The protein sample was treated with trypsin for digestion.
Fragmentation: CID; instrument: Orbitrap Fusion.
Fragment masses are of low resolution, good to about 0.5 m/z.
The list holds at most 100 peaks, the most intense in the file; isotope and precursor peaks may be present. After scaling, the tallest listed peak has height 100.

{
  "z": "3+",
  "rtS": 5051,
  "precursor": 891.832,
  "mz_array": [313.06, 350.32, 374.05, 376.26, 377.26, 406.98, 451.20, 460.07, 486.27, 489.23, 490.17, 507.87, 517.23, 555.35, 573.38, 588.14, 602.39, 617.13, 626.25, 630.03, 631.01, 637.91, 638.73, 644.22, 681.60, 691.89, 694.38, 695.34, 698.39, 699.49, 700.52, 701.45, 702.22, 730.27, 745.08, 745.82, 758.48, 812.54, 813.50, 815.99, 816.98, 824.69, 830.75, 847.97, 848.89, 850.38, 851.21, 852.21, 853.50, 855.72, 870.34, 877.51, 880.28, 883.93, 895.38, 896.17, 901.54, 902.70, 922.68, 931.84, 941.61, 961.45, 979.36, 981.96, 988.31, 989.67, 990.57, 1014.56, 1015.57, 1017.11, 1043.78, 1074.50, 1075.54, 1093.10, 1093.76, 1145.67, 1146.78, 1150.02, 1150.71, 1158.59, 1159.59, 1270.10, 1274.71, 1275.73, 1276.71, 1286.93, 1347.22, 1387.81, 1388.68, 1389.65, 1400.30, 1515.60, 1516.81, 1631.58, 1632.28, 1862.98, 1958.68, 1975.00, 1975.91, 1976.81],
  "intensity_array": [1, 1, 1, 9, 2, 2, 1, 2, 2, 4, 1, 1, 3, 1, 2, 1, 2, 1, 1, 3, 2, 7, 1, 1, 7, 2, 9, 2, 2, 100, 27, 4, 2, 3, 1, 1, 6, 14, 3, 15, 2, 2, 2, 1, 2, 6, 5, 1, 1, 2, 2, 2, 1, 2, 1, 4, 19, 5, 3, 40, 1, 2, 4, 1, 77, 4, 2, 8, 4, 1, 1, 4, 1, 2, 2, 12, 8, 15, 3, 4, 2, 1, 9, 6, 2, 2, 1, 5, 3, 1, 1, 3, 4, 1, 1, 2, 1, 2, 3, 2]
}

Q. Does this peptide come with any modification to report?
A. Yes, the following: a TMT 6/10/11-plex tag on the N-terminus, carbamidomethylation on C14 and a TMT 6/10/11-plex tag on K20.

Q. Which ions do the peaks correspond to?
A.
- 376.26: y1+ +K(+229.16)
- 699.49: y4+ +PLL
- 812.54: y5+ +L
- 1158.59: y8+ +DC(+57.02)A
- 517.23: b3+ +(+229.16)-MGV
- 901.54: b7+
- 1014.56: b8+ +L
- 1145.67: b9+ +M
- 1274.71: b10+ +E
- 637.91: b10++
- 1387.81: b11+ +L
- 694.38: b11++
- 758.48: b12++ +Q
- 815.99: b13++ +D
- 896.17: b14++ +C(+57.02)
- 931.84: b15++ +A
- 1975.00: b16+ +L
- 988.31: b16++
- 1150.02: b19++ +PLL
- 922.68: b15-H2O++
- 377.26: y1+ isotope
- 813.50: y5+ isotope
- 902.70: b7+ isotope
- 1015.57: b8+ isotope
- 1146.78: b9+ isotope
- 1159.59: y8+ isotope
- 1275.73: b10+ isotope
- 1388.68: b11+ isotope

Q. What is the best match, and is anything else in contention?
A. (+229.16)-MGVLDGVLMELQDC(+57.02)ALPLLK(+229.16)
Confidence in the match: 99%
Competing matches: none close

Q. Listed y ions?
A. y1, y4, y5 and y8.

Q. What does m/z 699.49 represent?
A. That peak, m/z 699.49, is y4+: the last 4 residues (PLLK), charge 1+.

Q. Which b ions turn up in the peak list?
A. b3, b7, b8, b9, b10, b11, b12, b13, b14, b15, b16 and b19.

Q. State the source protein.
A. Malate dehydrogenase, cytoplasmic (MDH1, P40925), residues 47 to 66.